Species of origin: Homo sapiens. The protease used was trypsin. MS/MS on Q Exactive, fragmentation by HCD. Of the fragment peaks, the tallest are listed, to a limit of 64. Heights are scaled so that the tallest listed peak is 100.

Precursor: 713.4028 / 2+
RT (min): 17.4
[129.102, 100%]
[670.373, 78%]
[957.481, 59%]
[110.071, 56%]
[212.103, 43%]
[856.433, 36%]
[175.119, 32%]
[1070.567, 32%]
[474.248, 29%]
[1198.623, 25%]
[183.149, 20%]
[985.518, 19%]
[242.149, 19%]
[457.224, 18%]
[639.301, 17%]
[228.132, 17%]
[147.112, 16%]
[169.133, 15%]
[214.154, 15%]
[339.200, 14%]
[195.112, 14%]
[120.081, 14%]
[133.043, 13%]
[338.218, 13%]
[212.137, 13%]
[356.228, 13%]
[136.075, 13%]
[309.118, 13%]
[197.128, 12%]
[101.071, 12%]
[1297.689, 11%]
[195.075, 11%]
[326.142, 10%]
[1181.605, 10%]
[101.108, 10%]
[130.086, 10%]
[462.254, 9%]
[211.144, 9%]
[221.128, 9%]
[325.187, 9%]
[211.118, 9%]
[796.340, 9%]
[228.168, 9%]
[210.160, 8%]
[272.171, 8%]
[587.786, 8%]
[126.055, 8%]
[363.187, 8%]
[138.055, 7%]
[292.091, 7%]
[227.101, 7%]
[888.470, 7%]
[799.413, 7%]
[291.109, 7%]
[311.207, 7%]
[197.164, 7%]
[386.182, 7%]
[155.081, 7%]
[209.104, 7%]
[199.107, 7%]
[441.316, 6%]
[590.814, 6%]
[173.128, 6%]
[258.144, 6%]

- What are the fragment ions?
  {"101.071": "Q immonium", "101.108": "a1", "175.119": "y1", "210.160": "b2-H2O", "211.144": "b2-NH3", "228.168": "b2", "338.218": "b3-H2O", "339.200": "b3-NH3", "356.228": "b3", "457.224": "y4-NH3", "474.248": "y4", "670.373": "y6", "799.413": "y7", "856.433": "y8", "957.481": "y9", "1070.567": "y10", "1181.605": "y11-NH3", "1198.623": "y11", "1297.689": "y12"}

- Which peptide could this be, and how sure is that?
  KVQLTGEPVPMAR
Match probability: 0.99

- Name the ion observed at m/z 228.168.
  The peak at m/z 228.168 belongs to b2, i.e. the first 2 residues (KV), charge 1+.

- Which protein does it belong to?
  Poliovirus receptor (PVR, P15151), residues 153 to 165.